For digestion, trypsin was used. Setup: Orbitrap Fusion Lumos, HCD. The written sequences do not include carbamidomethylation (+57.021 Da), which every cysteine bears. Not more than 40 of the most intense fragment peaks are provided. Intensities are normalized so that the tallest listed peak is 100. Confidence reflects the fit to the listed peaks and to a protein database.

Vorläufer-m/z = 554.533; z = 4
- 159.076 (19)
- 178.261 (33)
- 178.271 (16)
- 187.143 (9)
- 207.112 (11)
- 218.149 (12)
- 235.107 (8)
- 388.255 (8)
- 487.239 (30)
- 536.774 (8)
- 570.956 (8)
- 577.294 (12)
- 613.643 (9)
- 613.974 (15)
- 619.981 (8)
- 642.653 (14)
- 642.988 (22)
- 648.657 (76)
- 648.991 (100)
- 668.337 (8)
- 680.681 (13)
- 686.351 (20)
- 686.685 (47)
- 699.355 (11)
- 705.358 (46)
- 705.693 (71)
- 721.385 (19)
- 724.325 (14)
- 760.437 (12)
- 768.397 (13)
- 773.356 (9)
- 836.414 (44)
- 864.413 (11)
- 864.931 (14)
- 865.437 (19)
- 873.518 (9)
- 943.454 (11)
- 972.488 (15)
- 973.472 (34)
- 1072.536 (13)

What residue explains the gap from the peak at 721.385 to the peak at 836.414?
A residue mass of 115.027, that of aspartate (D), matches the observed gap of 115.029.

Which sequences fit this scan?
TGISQGHTVYVVHDGFEGLAK
P(correct): 99%
Next best: none in contention

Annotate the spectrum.
y18+++ iso1 (648.991), y18+++ (648.657), y20+++ iso1 (705.693), y19+++ iso1 (686.685), y20+++ (705.358), y8 (836.414), y9 (973.472), y9++ (487.239), y19+++ (686.351), b2 (159.076), y16++ iso1 (865.437), y7 (721.385), y18++ (972.488), y16++ (864.931), y10 (1072.536), y2 (218.149), b9-NH3 (864.413), y10++ (536.774), y4 (388.255)

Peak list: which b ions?
b2.

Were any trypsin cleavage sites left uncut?
No site was missed.

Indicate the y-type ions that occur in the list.
y2, y4, y7, y8, y9, y10, y16, y18, y19 and y20.

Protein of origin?
ATP-dependent 6-phosphofructokinase (PFKL, A0A096NIG0, Papio anubis), residues 424 to 444.